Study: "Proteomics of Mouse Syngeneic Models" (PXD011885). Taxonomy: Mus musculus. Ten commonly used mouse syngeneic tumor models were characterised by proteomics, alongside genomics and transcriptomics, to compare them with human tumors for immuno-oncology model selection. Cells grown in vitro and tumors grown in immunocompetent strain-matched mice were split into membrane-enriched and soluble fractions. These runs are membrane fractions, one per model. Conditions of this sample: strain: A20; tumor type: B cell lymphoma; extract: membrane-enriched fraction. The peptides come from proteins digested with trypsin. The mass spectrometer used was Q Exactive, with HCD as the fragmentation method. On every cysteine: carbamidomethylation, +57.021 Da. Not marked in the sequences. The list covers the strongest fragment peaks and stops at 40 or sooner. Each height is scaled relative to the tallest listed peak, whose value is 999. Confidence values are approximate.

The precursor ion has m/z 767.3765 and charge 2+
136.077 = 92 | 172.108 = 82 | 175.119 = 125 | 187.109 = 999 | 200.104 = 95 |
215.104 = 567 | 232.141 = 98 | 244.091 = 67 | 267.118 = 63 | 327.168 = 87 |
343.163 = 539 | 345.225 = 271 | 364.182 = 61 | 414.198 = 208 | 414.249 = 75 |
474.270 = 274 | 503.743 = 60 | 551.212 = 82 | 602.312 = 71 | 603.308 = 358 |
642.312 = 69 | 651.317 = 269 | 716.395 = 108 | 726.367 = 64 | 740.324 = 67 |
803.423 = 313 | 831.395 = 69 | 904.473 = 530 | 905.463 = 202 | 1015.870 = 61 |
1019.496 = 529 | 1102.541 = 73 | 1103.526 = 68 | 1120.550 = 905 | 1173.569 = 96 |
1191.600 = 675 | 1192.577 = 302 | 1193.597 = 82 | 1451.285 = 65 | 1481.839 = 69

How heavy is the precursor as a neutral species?
The calculation (m/z − 1.00728) × 2 returns 1532.738 Da.

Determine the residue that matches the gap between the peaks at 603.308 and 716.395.
A gap of 113.087 fits leucine or isoleucine (L/I), residue mass 113.084.

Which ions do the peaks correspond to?
172.11: internal QA-CO
175.12: y1
187.11: a2
200.10: internal QA
215.10: b2
232.14: y2
343.16: b3
345.23: y3
414.20: b4
474.27: y4
603.31: y5
651.32: y12-H2O 2+
716.40: y6
803.42: y7
904.47: y8
1019.50: y9
1102.54: y10-H2O
1103.53: y10-NH3
1120.55: y10
1173.57: y11-H2O
1191.60: y11

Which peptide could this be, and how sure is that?
DVQATDTSIEELGR (very high)

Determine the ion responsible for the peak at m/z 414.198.
m/z 414.198 represents b4, namely the first 4 residues (DVQA), charge 1+.